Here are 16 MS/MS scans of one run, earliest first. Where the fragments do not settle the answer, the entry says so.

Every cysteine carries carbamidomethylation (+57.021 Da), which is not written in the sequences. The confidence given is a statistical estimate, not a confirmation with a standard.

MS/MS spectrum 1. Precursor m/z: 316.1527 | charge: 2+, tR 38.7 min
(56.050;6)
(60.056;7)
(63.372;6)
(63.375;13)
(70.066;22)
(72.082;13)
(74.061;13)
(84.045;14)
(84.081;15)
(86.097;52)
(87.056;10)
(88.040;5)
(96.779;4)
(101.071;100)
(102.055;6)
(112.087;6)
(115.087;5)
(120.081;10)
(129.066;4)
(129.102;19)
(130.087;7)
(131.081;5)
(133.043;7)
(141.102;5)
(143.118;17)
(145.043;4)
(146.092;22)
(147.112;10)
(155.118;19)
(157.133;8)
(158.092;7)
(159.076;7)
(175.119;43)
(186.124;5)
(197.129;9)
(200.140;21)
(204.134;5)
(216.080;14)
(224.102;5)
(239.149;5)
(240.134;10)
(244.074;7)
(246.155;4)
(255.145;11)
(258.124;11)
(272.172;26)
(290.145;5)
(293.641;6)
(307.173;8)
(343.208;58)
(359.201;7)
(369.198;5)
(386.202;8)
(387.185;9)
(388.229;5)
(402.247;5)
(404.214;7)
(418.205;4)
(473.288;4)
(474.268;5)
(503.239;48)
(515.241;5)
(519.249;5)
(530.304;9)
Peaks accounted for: nothing assigned
Likeliest peptide: no reliable match

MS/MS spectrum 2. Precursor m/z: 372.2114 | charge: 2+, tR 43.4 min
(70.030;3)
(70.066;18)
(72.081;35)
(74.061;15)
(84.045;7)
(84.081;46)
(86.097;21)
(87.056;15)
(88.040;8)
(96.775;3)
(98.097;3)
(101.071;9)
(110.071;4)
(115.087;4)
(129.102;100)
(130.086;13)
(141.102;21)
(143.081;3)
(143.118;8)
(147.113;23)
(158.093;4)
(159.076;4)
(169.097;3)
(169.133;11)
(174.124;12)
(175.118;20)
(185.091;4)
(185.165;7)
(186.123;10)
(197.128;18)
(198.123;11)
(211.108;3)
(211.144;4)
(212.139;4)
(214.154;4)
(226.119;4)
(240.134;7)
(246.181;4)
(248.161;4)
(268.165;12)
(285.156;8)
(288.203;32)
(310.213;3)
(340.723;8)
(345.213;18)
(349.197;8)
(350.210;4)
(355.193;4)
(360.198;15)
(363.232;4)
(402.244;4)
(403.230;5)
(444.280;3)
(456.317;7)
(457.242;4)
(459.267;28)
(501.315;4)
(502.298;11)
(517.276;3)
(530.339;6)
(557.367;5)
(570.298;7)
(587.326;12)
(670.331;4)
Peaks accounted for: nothing assigned
Likeliest peptide: no reliable match

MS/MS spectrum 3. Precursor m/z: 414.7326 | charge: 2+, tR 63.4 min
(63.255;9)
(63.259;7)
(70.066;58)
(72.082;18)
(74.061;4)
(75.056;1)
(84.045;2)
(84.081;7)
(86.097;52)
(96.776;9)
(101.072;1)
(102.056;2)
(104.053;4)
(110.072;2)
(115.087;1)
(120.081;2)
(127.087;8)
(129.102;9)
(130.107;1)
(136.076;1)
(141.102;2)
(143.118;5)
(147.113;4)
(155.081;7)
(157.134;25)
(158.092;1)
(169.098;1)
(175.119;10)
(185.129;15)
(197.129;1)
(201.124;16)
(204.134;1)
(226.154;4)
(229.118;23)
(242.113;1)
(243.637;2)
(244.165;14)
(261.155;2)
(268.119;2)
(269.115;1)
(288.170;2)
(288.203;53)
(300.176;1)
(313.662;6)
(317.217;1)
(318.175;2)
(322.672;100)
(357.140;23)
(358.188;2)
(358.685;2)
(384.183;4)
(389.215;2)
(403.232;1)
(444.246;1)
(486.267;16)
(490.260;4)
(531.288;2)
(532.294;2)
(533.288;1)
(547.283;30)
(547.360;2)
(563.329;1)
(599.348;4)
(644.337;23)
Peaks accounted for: 175.119 [y1 +R]; 288.203 [y2 +L]; 403.232 [y3 +D]; 490.260 [y4 +S]; 547.283 [y5 +G]; 644.337 [y6 +P]; 322.672 [y6++]; 358.188 [y7++ +A]; 185.129 [b2 +LA]; 158.092 [y1-NH3]; 157.134 [a2]; 127.087 [PG-CO internal]; 141.102 [AP-CO internal]; 155.081 [PG internal]; 169.098 [AP internal]; 201.124 [DL-CO internal]; 229.118 [DL internal]; 242.113 [PGS internal]; 357.140 [PGSD internal]; 70.066 [immonium P]; 86.097 [immonium L/I]
Likeliest peptide: LAPGSDLR 0.98
Bonds covered: 7 of 7

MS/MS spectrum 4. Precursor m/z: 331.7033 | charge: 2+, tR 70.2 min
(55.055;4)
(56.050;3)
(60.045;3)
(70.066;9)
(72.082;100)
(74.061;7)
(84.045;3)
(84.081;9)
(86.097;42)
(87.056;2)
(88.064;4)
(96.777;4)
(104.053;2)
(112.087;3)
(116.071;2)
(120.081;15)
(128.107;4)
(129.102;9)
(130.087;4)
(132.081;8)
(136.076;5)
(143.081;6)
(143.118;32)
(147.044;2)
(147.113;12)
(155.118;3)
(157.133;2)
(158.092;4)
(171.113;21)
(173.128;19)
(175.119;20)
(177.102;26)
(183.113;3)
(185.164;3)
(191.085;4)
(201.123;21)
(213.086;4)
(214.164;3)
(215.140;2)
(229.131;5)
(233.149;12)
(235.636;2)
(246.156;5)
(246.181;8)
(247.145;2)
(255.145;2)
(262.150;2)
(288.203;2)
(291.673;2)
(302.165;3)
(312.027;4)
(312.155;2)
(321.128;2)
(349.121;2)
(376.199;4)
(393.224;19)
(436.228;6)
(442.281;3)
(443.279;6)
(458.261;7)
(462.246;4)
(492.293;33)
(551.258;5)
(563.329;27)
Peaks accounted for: nothing assigned
Likeliest peptide: unknown

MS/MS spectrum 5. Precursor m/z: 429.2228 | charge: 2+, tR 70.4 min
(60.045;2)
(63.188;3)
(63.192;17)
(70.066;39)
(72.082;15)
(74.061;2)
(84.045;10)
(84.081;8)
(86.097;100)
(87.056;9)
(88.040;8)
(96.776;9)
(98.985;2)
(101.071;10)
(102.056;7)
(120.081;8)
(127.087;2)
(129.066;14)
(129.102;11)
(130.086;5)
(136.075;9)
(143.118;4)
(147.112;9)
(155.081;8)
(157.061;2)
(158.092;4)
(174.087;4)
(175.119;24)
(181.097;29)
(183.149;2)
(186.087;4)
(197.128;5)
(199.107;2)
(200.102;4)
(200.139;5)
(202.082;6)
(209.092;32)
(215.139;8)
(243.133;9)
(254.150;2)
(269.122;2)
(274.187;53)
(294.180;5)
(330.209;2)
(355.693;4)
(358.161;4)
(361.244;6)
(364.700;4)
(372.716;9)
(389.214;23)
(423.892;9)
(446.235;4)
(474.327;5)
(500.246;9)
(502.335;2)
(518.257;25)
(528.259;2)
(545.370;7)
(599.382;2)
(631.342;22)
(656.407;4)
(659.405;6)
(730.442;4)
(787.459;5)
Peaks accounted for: 175.119 [y1 +R]; 274.187 [y2 +V]; 389.214 [y3 +D]; 518.257 [y4 +E]; 631.342 [y5 +L]; 364.700 [y6++ +P]; 158.092 [y1-NH3]; 500.246 [y4-H2O]; 355.693 [y6-H2O++]; 209.092 [b2-H2O]; 102.056 [a1]; 199.107 [a2]; 215.139 [LE-CO internal]; 243.133 [LE internal]; 358.161 [LED internal]; 70.066 [immonium P]; 72.082 [immonium V]; 84.045 [immonium E-H2O]; 86.097 [immonium L/I]; 88.040 [immonium D]
Likeliest peptide: EPLEDVR 0.98
Bonds covered: 6 of 6

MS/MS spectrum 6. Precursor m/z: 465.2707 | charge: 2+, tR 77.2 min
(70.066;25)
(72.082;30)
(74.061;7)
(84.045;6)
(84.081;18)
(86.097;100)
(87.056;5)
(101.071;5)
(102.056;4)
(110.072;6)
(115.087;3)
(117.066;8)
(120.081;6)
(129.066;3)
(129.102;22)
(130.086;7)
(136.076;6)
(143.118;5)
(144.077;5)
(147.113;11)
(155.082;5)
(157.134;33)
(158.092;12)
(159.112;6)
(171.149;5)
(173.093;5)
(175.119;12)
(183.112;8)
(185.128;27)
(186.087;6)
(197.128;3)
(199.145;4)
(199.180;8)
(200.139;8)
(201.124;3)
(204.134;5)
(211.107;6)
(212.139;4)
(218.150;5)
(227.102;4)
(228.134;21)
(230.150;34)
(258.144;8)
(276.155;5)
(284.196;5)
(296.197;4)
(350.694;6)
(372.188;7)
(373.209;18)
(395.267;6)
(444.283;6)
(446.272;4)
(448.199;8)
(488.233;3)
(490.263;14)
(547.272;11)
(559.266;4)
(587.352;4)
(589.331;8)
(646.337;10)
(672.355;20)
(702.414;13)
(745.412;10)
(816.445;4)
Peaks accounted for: 147.113 [y1 +K]; 218.150 [y2 +A]; 490.263 [y5 +NSA]; 589.331 [y6 +V]; 702.414 [y7 +L]; 228.134 [b2 +LN]; 129.102 [y1-H2O]; 130.086 [y1-NH3]; 201.124 [y2-NH3]; 211.107 [b2-NH3]; 200.139 [a2]; 372.188 [VNSA internal]; 72.082 [immonium V]; 84.081 [immonium K-NH3]; 86.097 [immonium L/I]; 87.056 [immonium N]
Likeliest peptide: LNLVNSAAK 0.90
Bonds covered: 5 of 8

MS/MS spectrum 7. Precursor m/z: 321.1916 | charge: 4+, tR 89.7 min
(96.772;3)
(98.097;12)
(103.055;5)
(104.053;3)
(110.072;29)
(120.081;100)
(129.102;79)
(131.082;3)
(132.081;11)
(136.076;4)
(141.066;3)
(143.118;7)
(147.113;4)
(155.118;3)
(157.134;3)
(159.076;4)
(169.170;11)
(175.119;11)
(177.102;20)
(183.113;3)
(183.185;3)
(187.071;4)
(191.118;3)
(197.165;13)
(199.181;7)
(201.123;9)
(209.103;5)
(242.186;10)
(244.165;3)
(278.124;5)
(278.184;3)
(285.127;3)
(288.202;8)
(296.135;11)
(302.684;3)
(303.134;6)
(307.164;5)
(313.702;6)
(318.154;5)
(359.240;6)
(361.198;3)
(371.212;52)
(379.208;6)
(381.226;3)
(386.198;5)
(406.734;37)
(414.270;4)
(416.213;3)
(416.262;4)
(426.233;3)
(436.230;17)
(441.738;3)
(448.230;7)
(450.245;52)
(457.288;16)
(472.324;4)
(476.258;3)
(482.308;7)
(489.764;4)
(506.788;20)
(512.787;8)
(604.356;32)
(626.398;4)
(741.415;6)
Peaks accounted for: nothing assigned
Likeliest peptide: none found

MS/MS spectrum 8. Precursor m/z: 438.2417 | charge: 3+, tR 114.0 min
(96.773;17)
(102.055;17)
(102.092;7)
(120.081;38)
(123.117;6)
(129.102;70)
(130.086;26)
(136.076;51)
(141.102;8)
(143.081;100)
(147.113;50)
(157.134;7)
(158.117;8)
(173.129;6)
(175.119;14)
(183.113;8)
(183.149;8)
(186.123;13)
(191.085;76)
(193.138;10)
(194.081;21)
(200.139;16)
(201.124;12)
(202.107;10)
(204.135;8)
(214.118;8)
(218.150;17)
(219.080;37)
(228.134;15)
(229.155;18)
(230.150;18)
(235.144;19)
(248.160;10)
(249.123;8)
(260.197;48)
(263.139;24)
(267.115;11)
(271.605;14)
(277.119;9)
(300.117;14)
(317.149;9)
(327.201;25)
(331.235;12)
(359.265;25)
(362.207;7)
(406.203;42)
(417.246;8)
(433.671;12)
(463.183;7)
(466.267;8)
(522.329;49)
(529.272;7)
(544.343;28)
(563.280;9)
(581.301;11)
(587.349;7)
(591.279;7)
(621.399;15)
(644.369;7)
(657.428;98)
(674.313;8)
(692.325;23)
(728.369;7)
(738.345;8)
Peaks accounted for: nothing assigned
Likeliest peptide: not identified

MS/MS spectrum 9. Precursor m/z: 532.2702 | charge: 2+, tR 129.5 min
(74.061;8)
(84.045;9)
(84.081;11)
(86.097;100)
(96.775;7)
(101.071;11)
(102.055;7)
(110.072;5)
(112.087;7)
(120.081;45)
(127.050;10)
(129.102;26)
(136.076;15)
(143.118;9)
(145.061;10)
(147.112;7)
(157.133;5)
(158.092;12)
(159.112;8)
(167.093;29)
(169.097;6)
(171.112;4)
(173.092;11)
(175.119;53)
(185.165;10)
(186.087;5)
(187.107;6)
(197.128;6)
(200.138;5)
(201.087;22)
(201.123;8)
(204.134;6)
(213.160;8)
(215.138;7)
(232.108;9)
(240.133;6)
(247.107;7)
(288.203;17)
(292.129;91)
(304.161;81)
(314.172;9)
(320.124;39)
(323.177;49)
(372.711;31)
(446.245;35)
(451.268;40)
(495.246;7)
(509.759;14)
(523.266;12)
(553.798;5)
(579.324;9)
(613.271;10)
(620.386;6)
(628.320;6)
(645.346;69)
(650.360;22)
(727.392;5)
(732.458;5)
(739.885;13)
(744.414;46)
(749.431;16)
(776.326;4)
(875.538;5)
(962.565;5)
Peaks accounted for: nothing assigned
Likeliest peptide: no reliable match

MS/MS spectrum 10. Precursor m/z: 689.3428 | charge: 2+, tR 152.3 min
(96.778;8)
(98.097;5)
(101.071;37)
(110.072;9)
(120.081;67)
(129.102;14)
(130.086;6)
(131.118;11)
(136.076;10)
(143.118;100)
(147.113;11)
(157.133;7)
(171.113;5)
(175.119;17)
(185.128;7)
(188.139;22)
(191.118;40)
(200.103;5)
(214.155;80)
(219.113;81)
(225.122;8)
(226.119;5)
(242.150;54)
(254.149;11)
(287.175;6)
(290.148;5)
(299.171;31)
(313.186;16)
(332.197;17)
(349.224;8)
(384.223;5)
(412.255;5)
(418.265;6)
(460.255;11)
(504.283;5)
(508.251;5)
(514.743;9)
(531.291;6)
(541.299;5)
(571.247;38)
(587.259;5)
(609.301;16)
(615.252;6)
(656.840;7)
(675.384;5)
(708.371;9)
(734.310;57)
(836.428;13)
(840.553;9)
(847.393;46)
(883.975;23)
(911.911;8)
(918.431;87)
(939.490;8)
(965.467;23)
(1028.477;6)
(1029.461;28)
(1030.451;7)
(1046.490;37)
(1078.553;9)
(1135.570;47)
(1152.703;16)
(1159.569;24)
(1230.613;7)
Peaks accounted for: 147.113 [y1 +K]; 847.393 [y7]; 185.128 [b2 +LA]; 313.186 [b3 +Q]; 460.255 [b4 +F]; 531.291 [b5 +A]; 129.102 [y1-H2O]; 130.086 [y1-NH3]; 157.133 [a2]; 101.071 [immonium Q]; 120.081 [immonium F]
Likeliest peptide: LAQFANSWTDPK 0.80; or another sequence or form 0.20

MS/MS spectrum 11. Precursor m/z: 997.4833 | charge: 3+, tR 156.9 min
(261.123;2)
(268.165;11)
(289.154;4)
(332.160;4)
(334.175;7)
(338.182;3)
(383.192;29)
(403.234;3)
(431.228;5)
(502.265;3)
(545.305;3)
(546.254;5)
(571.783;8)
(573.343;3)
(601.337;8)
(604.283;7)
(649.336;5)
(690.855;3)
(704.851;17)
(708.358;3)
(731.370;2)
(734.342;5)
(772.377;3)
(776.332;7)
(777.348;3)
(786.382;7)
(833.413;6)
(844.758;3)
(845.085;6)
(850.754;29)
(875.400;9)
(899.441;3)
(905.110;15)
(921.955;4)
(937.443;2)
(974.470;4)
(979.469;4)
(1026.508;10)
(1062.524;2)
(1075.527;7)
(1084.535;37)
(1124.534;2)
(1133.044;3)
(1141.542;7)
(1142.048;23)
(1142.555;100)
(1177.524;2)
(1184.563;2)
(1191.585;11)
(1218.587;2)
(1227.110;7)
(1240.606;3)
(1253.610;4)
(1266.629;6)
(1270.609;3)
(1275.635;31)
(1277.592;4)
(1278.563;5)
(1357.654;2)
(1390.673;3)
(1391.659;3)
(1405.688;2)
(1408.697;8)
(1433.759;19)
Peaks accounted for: nothing assigned
Likeliest peptide: unidentified

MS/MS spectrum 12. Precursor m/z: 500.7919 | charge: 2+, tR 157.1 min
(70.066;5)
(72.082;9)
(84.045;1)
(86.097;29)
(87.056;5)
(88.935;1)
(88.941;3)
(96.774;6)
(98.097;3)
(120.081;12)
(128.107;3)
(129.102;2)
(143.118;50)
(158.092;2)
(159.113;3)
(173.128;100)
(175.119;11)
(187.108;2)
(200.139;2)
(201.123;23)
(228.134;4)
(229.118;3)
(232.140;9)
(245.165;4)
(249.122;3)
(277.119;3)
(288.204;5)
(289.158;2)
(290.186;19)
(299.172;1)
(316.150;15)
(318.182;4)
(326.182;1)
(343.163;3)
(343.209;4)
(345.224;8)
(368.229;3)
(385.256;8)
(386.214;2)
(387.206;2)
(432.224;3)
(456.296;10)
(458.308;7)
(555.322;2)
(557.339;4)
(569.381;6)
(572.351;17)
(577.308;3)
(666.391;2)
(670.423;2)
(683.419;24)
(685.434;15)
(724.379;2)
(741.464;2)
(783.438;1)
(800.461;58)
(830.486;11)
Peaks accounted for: nothing assigned
Likeliest peptide: no confident match

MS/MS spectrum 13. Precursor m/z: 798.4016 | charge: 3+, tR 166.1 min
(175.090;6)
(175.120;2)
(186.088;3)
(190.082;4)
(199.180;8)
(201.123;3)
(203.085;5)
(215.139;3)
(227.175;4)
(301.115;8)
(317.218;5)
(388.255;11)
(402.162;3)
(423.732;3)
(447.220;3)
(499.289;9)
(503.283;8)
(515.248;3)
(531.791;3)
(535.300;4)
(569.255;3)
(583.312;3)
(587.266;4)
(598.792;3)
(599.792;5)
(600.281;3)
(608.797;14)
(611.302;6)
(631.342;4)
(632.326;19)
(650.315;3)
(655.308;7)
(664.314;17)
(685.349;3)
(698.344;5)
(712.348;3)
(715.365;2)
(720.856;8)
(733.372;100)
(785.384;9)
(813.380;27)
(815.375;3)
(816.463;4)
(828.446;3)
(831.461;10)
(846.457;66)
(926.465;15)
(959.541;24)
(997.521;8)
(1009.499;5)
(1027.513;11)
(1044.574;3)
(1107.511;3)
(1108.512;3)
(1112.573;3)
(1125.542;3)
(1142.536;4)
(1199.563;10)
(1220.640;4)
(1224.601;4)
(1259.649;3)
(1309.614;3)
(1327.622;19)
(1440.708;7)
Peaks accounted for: nothing assigned
Likeliest peptide: unidentified

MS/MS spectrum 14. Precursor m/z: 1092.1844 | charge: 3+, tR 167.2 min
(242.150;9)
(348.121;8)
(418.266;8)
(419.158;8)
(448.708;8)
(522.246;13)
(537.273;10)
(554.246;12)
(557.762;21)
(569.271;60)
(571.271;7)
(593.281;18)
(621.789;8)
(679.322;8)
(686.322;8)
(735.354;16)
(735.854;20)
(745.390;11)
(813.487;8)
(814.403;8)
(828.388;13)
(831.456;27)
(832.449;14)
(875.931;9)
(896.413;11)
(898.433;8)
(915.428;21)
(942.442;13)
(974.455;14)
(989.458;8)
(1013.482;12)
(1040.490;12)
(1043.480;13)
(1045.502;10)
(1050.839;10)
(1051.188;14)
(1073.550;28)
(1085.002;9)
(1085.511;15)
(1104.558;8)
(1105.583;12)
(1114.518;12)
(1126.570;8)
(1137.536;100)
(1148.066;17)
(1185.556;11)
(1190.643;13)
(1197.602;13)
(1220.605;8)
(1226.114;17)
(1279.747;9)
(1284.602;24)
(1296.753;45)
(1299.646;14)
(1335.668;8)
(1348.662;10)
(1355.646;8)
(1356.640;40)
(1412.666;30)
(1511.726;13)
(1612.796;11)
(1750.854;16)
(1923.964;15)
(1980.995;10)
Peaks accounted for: nothing assigned
Likeliest peptide: no confident match

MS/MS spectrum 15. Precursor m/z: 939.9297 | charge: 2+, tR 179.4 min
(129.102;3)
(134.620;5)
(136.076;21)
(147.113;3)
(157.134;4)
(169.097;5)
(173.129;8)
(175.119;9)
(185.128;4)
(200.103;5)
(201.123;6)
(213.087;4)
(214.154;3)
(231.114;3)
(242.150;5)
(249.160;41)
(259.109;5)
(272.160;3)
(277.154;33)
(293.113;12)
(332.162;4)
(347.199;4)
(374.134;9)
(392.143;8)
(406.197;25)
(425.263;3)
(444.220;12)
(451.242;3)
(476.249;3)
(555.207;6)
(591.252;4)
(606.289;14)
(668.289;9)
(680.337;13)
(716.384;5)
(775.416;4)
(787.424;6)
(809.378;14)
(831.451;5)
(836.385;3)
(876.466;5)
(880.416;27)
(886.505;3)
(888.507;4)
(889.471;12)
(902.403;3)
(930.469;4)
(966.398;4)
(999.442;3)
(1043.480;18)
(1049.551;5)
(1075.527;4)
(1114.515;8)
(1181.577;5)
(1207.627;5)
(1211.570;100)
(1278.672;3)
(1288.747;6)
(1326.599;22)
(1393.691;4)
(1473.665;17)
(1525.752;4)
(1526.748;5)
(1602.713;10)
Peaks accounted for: nothing assigned
Likeliest peptide: no reliable match

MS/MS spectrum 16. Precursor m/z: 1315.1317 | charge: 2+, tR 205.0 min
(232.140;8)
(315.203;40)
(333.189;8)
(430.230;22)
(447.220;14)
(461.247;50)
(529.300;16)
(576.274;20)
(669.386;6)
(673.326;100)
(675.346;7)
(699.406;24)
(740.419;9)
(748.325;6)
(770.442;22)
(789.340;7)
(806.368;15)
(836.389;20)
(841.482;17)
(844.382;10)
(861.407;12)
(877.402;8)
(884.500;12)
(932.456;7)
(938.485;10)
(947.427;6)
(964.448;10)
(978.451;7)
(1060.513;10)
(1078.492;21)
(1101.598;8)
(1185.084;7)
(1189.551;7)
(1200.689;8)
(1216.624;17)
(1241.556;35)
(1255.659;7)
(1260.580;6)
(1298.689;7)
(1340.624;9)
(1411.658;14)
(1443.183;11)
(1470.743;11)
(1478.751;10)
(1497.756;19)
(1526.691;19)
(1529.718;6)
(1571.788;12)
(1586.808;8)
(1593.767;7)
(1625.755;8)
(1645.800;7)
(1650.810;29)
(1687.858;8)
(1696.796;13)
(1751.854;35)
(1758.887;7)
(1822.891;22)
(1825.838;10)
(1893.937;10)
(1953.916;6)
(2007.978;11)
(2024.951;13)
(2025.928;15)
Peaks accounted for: nothing assigned
Likeliest peptide: not identified
Several fragments fit a peptide of similar m/z: AISEGYNAATGDYVDM[Oxidation]LAAGIVDPAK, 2+, precursor 1314.63. Ions: 315.203 [y3]; 430.230 [y4]; 529.300 [y5]; 699.406 [y7]; 770.442 [y8]; 806.368 [b8]; 841.482 [y9]; 877.402 [b9]; 978.451 [b10]; 1101.598 [y11]; 1216.624 [y12]; 1478.751 [y14]; 1650.810 [y16]; 1751.854 [y17]; 1822.891 [y18]; 1893.937 [y19]; 2007.978 [y20]

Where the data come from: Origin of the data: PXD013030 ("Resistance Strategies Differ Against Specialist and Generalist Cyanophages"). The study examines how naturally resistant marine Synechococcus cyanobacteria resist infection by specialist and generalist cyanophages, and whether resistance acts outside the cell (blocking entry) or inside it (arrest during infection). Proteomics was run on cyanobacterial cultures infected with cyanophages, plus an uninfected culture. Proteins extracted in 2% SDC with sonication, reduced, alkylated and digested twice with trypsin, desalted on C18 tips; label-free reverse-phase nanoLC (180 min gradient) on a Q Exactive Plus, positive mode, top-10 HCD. Sample details: organism: Synechococcus; treatment: cyanophage infection. The sample was digested using trypsin. Fragmented by HCD.